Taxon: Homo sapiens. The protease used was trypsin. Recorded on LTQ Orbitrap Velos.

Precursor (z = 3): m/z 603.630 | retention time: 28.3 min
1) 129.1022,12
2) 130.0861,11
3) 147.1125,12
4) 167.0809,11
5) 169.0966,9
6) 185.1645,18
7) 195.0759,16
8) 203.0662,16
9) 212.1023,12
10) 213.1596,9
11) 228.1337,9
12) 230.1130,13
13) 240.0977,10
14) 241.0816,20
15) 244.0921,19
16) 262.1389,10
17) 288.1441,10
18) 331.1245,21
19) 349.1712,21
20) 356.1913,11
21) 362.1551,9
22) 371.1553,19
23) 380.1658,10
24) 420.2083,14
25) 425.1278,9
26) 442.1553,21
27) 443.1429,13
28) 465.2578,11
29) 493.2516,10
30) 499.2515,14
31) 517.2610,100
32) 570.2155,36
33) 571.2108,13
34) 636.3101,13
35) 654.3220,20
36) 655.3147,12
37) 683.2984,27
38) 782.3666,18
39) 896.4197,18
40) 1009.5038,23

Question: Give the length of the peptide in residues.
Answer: Its length is 16 residues.

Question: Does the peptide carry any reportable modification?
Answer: No, none.

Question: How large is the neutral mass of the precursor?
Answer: Subtract 1.00728 from the m/z and multiply the result by 3: 1807.868 Da.

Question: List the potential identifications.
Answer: QESDQLVLNQHPASDK
Probability: 99%
Other possibilities: none

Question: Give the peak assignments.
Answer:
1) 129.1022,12 [y1-H2O]
2) 130.0861,11 [y1-NH3]
3) 147.1125,12 [y1]
4) 167.0809,11 [unassigned]
5) 169.0966,9 [int(PA)]
6) 185.1645,18 [int(LV-CO)]
7) 195.0759,16 [unassigned]
8) 203.0662,16 [int(SD)]
9) 212.1023,12 [unassigned]
10) 213.1596,9 [int(LV)]
11) 228.1337,9 [int(LN)]
12) 230.1130,13 [a2]
13) 240.0977,10 [b2-H2O]
14) 241.0816,20 [b2-NH3]
15) 244.0921,19 [int(DQ)]
16) 262.1389,10 [y2]
17) 288.1441,10 [unassigned]
18) 331.1245,21 [int(SDQ)]
19) 349.1712,21 [y3]
20) 356.1913,11 [int(LNQ)]
21) 362.1551,9 [unassigned]
22) 371.1553,19 [int(PASD)]
23) 380.1658,10 [int(NQH)]
24) 420.2083,14 [y4]
25) 425.1278,9 [unassigned]
26) 442.1553,21 [b4-H2O]
27) 443.1429,13 [b4-NH3]
28) 465.2578,11 [unassigned]
29) 493.2516,10 [int(LNQH)]
30) 499.2515,14 [y5-H2O]
31) 517.2610,100 [y5]
32) 570.2155,36 [b5-H2O]
33) 571.2108,13 [unassigned]
34) 636.3101,13 [y6-H2O]
35) 654.3220,20 [y6]
36) 655.3147,12 [unassigned]
37) 683.2984,27 [b6-H2O]
38) 782.3666,18 [unassigned]
39) 896.4197,18 [y8]
40) 1009.5038,23 [y9]

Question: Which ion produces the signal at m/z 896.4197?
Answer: The peak at m/z 896.4197 is the ion y8, which here means the last 8 residues (NQHPASDK), charge 1+.